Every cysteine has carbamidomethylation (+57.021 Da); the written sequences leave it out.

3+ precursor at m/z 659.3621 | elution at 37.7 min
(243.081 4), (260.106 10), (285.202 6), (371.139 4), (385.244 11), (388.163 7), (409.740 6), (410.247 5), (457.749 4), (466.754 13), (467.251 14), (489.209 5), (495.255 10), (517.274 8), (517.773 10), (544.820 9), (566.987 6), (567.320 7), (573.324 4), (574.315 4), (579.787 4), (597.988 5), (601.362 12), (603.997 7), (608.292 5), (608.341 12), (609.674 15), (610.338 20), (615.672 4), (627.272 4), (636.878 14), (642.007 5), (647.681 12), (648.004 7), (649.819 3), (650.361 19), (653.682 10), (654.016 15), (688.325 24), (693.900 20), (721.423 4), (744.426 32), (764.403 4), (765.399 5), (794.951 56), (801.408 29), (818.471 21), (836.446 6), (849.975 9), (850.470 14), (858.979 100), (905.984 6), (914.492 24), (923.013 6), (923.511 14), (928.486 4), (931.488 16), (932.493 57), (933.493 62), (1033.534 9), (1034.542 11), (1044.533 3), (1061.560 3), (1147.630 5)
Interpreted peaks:
544.820: y9 2+
601.362: y10 2+
636.878: y11 2+
653.682: parent-NH3 3+
654.016: parent-NH3 3+ iso1
693.900: y12 2+
744.426: y13 2+
794.951: y14 2+
849.975: y15-H2O 2+
850.470: y15-NH3 2+
858.979: y15 2+
923.013: y16 2+
Plausible peptides:
1) MKQTTNAIVMIRPVAFR (confidence 90%)
Modified residues: none | Chemical formula: C87H150N26O22S2 | Theoretical neutral mass: 1975.0859 Da | Mass error: -10.9 ppm | Explained intensity: 34% | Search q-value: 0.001 | Residues the ladder does not order: V9-R17
Probably mixed in: KSTAGGGEIIENPILSNFK (3+, m/z 659.02): y4 495.255, y5 608.341, b8 688.325, y6 721.423, b9 801.408, y7 818.471, b10 914.492, y9 1061.560

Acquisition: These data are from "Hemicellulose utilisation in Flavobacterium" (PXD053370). The sample under study is from Flavobacterium sp. F52. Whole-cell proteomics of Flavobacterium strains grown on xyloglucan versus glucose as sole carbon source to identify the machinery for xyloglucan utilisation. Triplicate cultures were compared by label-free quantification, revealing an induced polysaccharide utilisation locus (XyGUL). Experimental condition: material: whole cells; medium: minimal A medium with glucose. Digestion: trypsin. MS/MS acquired on Orbitrap Fusion.